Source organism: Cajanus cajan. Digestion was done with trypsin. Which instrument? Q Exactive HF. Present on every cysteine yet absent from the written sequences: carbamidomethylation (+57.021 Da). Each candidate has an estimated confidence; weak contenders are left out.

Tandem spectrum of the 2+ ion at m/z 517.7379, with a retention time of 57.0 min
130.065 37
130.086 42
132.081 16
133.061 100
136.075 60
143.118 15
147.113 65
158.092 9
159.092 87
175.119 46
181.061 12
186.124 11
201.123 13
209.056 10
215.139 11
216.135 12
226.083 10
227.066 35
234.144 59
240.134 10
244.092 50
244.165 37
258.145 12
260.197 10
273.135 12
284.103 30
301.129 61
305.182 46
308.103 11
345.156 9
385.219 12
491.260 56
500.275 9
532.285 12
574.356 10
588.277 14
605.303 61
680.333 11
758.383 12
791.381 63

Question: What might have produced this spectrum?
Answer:
1. DQWNWASK | firm

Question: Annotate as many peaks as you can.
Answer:
y1+	147.11
y2+	234.14
y3+	305.18
y4+	491.26
y5+	605.30
y6+	791.38
b2+	244.09
y1-NH3+	130.09
y2-H2O+	216.14
y5-NH3+	588.28
b2-H2O+	226.08
b2-NH3+	227.07
internal WN-CO	273.14
internal WN	301.13
internal WAS	345.16
W immonium	159.09